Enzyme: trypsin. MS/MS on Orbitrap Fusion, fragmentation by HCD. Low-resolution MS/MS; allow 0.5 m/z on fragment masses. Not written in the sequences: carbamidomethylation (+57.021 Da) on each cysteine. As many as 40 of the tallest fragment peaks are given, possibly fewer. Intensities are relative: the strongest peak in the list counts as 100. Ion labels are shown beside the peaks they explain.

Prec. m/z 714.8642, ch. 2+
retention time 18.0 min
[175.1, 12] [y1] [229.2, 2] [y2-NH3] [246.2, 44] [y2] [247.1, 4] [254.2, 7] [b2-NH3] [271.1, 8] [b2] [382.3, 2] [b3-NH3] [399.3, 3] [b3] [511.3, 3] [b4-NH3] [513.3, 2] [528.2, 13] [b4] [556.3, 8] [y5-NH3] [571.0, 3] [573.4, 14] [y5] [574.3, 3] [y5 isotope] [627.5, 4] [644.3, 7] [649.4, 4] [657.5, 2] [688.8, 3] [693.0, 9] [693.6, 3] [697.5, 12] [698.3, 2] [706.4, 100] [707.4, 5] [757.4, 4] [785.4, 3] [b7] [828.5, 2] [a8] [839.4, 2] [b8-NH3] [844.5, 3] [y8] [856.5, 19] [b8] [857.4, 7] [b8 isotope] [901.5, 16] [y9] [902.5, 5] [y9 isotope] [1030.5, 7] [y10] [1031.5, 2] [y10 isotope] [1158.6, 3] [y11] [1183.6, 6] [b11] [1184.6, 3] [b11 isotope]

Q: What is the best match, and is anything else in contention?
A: NRQEGSLAPTEAR
Reliability: near certain, 99%

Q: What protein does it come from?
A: Tetratricopeptide repeat family protein (N4G62_09390, A0ABU5LQM0, Sphingomonas sanguinis), residues 329 to 341.

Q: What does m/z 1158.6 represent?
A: Identity of m/z 1158.6: y11 - the last 11 residues (QEGSLAPTEAR), charge 1+.

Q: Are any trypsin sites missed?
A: 1: after R2.

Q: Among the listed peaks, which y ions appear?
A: y1, y2, y5, y8, y9, y10 and y11.